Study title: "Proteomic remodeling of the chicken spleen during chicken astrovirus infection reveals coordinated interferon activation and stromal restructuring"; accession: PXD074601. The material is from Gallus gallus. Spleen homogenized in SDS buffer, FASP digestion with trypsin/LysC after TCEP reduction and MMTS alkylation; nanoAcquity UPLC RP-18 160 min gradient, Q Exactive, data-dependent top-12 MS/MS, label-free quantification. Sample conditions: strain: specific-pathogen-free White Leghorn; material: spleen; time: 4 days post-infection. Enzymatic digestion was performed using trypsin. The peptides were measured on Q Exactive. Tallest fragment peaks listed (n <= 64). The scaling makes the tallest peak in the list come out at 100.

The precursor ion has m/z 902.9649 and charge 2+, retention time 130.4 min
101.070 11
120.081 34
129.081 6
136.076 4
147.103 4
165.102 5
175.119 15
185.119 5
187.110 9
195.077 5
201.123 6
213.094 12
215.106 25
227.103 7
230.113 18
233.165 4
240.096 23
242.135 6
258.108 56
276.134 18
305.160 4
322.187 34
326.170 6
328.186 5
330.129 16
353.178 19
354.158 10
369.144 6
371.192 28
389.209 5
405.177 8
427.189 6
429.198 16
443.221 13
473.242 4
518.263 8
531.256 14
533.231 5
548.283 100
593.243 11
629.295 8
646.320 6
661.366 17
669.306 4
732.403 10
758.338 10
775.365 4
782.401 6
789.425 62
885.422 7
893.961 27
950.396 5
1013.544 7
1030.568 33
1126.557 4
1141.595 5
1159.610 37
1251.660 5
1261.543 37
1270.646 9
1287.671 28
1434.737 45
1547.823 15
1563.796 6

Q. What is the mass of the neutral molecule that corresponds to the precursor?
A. The value is 1803.915 Da, the product of (m/z − 1.00728) and 2.

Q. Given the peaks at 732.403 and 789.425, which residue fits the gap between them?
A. Delta = 57.022; match: glycine (G) (residue mass 57.021).

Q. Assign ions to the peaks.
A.
y1 +R	175.119
y2 +F	322.187
y4 +PE	548.283
y5 +I	661.366
y6 +A	732.403
y7 +G	789.425
y9 +QL	1030.568
y10 +E	1159.610
y11 +Q	1287.671
y12 +F	1434.737
y13 +I	1547.823
b2 +QE	258.108
b3 +I	371.192
b4 +F	518.263
b5 +Q	646.320
b6 +E	775.365
y2-NH3	305.160
y4-NH3	531.256
y9-NH3	1013.544
y10-H2O	1141.595
y11-NH3	1270.646
b2-H2O	240.096
b3-H2O	353.178
b5-NH3	629.295
b6-NH3	758.338
b10-H2O	1126.557
a1	101.070
a2	230.113
parent-H2O++	893.961
internal PE	227.103
internal FQ	276.134
internal FQE	405.177
imm. F	120.081

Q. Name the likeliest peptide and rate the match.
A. QEIFQEQLGAIPEFR (firm)

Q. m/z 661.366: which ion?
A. The peak at m/z 661.366 is assigned to y5, which represents the last 5 residues (IPEFR), charge 1+.

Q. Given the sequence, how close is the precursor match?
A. Error -0.2 ppm vs. calculated m/z 902.9651.